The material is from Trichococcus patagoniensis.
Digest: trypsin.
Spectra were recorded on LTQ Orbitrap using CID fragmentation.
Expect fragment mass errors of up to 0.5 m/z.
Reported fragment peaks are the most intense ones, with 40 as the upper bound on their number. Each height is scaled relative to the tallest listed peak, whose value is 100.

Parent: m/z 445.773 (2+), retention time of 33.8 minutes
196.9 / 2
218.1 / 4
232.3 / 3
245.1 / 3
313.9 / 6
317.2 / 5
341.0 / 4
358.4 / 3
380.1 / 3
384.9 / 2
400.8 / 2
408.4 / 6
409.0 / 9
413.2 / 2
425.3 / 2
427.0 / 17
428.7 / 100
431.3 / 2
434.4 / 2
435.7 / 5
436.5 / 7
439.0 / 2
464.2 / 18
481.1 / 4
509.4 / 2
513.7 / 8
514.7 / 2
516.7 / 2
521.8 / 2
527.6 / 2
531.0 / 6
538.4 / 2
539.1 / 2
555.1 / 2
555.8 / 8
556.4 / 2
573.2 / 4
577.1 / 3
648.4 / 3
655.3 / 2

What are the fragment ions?
ion	m/z
y2	218.1
y3	317.2
b4-H2O	409.0
b4	427.0
y4	464.2
y6	648.4
b6-H2O	655.3

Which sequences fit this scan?
EIALFVAK
Confidence: 99%

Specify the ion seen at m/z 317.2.
The signal at m/z 317.2 corresponds to y3, namely the last 3 residues (VAK), charge 1+.